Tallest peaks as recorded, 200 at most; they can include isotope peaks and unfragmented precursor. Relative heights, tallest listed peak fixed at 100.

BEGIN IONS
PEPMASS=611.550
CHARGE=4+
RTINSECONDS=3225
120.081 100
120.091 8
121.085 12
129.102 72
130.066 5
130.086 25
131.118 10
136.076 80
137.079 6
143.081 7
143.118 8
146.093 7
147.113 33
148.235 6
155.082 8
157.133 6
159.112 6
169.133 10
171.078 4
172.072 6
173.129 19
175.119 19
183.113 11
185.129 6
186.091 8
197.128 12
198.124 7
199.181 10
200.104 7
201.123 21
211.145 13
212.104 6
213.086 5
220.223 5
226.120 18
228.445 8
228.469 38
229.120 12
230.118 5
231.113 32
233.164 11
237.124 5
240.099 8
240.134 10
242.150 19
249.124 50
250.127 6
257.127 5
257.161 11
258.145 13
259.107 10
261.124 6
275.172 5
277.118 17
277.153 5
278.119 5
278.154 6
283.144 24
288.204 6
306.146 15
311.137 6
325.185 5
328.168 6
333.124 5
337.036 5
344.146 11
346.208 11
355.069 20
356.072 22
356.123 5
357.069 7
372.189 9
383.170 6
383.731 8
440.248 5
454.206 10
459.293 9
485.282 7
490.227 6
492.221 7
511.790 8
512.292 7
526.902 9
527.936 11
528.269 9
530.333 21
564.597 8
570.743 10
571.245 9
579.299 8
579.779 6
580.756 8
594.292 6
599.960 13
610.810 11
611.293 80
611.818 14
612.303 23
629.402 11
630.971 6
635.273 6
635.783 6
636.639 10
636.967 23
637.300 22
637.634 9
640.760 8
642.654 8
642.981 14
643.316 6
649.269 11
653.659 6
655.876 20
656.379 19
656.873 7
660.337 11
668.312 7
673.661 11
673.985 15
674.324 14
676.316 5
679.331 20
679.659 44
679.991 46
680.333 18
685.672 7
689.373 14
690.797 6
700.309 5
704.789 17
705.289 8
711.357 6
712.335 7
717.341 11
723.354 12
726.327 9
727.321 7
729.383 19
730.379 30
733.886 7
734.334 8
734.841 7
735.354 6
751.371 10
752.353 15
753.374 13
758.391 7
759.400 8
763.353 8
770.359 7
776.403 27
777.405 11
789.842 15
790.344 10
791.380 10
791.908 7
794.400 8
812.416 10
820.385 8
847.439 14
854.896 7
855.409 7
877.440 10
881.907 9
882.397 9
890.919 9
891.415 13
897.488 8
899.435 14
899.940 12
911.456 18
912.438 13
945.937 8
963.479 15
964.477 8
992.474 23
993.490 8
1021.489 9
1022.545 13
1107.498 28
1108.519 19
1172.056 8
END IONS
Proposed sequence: EFLQQTDDRFHEMHVALAQK
Estimated probability: 99%
PTMs: none
Theoretical neutral mass: 2442.1750 Da
Backbone bonds with an ion: 13 of 19
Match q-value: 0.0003
Protein: E3 ubiquitin-protein ligase TRAF7 (TRAF7, Q6Q0C0)
Position in protein: 289-308
Taxon: Homo sapiens
Fragment assignments:
Imm-F 120.081
Imm-F 13C 121.085
y1-H2O 129.102
y1-NH3 130.086
y1 147.113
a2 249.124
a2 13C 250.127
y2-H2O 257.161
y2-NH3 258.145
b2-H2O 259.107
y2 275.172
b2 277.118
b2 13C 278.119
y3 346.208
b3-H2O 372.189
y7++ 383.731
y4 459.293
y13+++ 527.936
y13+++ 13C 528.269
y5 530.333
y15+++ 599.960
y6 629.402
y16+++ 642.654
y12++ 733.886
y15-NH3++ 890.919
y15-NH3++ 13C 891.415
y8 897.488
y15++ 899.435
y15++ 13C 899.940
y16++ 963.479

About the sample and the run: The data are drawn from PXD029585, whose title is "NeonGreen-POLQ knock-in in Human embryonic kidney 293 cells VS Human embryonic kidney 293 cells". Species sampled: Homo sapiens. Proteins were cut into peptides with trypsin. Instrument: Orbitrap Exploris 480, HCD.